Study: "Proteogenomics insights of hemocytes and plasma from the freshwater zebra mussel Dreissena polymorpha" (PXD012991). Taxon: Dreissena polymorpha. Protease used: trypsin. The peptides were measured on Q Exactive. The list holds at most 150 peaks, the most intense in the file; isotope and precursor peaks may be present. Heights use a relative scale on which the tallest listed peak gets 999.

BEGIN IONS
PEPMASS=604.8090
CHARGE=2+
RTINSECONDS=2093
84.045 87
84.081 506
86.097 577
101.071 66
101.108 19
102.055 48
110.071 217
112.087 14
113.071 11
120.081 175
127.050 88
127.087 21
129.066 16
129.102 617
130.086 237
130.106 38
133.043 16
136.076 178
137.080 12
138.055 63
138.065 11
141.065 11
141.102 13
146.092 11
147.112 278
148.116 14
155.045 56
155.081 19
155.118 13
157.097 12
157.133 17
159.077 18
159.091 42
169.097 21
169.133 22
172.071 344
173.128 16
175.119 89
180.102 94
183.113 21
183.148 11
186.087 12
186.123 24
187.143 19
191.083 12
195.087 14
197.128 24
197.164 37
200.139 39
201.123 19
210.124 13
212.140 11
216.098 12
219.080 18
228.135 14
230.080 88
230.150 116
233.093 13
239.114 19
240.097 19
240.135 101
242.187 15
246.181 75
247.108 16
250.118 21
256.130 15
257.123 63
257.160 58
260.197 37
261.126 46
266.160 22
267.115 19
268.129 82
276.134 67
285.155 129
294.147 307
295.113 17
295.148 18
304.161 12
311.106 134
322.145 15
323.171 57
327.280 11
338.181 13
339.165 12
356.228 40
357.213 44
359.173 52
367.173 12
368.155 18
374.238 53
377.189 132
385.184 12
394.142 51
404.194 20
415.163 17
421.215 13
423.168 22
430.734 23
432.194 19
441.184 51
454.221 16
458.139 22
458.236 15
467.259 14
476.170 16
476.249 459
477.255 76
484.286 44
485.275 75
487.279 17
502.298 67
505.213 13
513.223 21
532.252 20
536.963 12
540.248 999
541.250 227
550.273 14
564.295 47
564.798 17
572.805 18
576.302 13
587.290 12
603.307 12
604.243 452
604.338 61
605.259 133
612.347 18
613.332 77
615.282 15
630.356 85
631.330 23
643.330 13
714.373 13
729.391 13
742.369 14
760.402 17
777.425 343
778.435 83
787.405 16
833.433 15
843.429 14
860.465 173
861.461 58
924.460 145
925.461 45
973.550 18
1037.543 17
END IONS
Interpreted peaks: y1 147.11; y2 246.18; y3 374.24; y4 502.30; y5 630.36; y6 777.43; y7 924.46; y8 1037.54; y9++ 576.30; b2 172.07; b3 285.16; b4 432.19; y1-H2O 129.10; y1-NH3 130.09; y3-H2O 356.23; y3-NH3 357.21; y4-H2O 484.29; y4-NH3 485.28; y5-NH3 613.33; y6-NH3 760.40; y7-CH4SO 860.47; y7-NH3++ 454.22; y8-CH4SO 973.55; b2-NH3 155.05; b3-NH3 268.13; b4-NH3 415.16; a3 257.16; a4 404.19; p-CH4SO++ 572.81; internal-QQQ 385.18; internal-M(ox)FQ 423.17; internal-FQQQ 532.25; immonium Q-NH3 84.05; immonium K-NH3 84.08; immonium L/I 86.10; immonium Q 101.07; immonium K 101.11; immonium F 120.08; y1-H2O isotope 130.11; y1 isotope 148.12; y7-CH4SO isotope 861.46; y7 isotope 925.46
Peptide call: GNIM(ox)FQQQVK
Probability correct: 99%
Modifications: oxidation on M4
Calculated mass: 1207.6019 Da
Matched intensity: 45%
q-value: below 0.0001
Measured neutral mass: 1207.603 Da